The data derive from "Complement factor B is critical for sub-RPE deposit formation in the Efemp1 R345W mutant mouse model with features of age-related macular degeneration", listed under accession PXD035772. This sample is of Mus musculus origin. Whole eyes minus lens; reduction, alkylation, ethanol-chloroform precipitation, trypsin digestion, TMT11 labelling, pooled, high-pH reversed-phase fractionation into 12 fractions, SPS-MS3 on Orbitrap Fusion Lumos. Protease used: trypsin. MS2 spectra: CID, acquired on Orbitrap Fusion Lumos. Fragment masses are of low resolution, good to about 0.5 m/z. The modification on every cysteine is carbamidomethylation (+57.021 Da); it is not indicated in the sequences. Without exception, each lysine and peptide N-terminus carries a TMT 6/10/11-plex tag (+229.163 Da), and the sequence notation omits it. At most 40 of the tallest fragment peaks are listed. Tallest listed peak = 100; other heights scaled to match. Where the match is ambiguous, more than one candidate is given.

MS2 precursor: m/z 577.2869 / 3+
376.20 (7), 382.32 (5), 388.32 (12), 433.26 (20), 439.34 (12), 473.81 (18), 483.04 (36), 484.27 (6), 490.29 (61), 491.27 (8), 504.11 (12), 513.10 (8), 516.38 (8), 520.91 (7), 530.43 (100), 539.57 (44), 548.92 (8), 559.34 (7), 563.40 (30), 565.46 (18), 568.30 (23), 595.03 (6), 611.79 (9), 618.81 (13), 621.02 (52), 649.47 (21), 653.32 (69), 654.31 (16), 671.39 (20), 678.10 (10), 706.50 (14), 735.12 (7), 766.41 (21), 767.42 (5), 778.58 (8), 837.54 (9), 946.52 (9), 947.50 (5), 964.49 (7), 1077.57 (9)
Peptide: AGGGSFGGGSLYGGGGSR
Conf.: good
Modified residues: only the fixed ones | Calculated mass: 1728.8383 Da | Mass error: +0.4 ppm | Share of listed intensity explained: 77% | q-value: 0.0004 | From protein: Keratin, type I cytoskeletal 15 (Krt15, Q61414) | Organism: Mus musculus | Measured neutral mass: 1728.839 Da
Peak annotations: y4 = 376.20, y5 = 433.26, y6 = 490.29, y7 = 653.32, y8 = 766.41, y12++ = 513.10, b5 = 559.34, b7++ = 382.32, b9++ = 439.34, b10 = 964.49, b10++ = 483.04, b11 = 1077.57, b11++ = 539.57, b12++ = 621.02, b16++ = 735.12, b17++ = 778.58, b10-H2O = 946.52, b10-H2O++ = 473.81, b11-H2O++ = 530.43, b12-H2O++ = 611.79, b13++ or y15-H2O++ = 649.47, b14++ or y16-H2O++ = 678.10, b6 or b15++ = 706.50, y6 13C = 491.27, y7 13C = 654.31, y8 13C = 767.42, b10-H2O 13C = 947.50